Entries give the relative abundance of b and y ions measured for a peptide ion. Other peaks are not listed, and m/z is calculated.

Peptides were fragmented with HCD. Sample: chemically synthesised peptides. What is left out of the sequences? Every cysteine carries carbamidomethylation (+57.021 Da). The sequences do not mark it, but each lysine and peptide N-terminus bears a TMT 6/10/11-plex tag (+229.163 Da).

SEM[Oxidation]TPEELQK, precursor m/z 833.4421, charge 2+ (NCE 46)
317.202 649 b1
376.276 589 y1
446.245 999 b2
504.334 370 y2
593.280 60 b3
617.418 230 y3
694.328 20 b4
746.461 120 y4
875.504 30 y5
972.556 330 y6
1073.604 20 y7

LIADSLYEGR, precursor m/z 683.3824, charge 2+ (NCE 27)
175.119 140 y1
232.140 869 y2
343.254 559 b1
361.183 30 y3
456.338 290 b2
524.246 30 y4
527.375 100 b3
637.330 30 y5
642.402 999 b4
724.362 869 y6
729.434 90 b5
839.389 70 y7
842.518 150 b6
910.427 160 y8
1005.582 90 b7
1023.511 240 y9
1134.624 270 b8
1191.646 40 b9

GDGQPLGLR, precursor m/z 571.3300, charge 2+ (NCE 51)
175.119 819 y1
287.192 120 b1
288.203 420 y2
345.224 60 y3
402.219 420 b2
458.309 20 y4
459.240 340 b3
555.361 150 y5
587.299 999 b4
683.420 10 y6
684.351 60 b5
740.441 370 y7
797.435 50 b6
854.457 40 b7
855.468 40 y8

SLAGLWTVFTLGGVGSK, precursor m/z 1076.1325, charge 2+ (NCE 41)
317.202 609 b1
376.276 320 y1
430.286 490 b2
463.308 130 y2
501.323 480 b3
520.329 330 y3
558.345 999 b4
619.398 90 y4
671.429 579 b5
676.419 110 y5
733.441 280 y6
846.525 100 y7
857.508 260 b6
947.572 90 y8
958.556 210 b7
1057.624 60 b8
1094.641 100 y9
1193.709 30 y10
1204.693 50 b9
1294.757 30 y11
1305.740 20 b10